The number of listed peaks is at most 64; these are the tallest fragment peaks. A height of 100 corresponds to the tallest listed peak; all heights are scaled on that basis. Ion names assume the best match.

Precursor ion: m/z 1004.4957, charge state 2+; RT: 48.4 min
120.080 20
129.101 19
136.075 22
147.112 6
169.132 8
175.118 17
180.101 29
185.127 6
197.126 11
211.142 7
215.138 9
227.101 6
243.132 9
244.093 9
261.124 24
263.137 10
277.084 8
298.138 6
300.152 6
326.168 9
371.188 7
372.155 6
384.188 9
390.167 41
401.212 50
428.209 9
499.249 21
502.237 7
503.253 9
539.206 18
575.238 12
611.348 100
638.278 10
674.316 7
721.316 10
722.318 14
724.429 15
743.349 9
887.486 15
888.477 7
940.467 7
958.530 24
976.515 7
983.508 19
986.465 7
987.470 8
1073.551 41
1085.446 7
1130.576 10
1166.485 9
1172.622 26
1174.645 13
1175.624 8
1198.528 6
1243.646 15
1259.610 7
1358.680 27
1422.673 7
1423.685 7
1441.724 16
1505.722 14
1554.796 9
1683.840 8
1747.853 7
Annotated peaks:
  136.075 Imm-Y
  175.118 y(1)+
  197.126 b(2)-CH4SO+
  211.142 internal IP
  215.138 internal EL-CO
  227.101 internal PE
  243.132 internal EL
  261.124 b(2)+
  277.084 internal M(ox)E
  326.168 b(3)-CH4SO+
  372.155 b(3)-H2O+
  384.188 y(3)-NH3+
  390.167 b(3)+
  401.212 y(3)+
  503.253 b(4)+
  611.348 y(5)+
  724.429 y(6)+
  887.486 y(7)+
  958.530 y(8)+
  1073.551 y(9)+
  1172.622 y(10)+
  1243.646 y(11)+
  1358.680 y(12)+
  1441.724 y(13)-CH4SO+
  1505.722 y(13)+
  1554.796 y(14)-CH4SO+
  1683.840 y(15)-CH4SO+
  1747.853 y(15)+
Possible peptides:
#1 IM(ox)ELM(ox)DAVDAYIPIPER, 0.99
Modified residues: oxidation on M2 and oxidation on M5
Calculated mass: 2006.9693 Da
Measured neutral mass: 2006.977 Da
Residues whose order the peaks leave open: I1-M2, P13-I14, P15-E16

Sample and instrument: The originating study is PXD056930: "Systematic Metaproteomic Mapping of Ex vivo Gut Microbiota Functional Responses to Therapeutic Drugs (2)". Enzyme: trypsin. Instrument: Orbitrap Exploris 480 (fragmentation by HCD).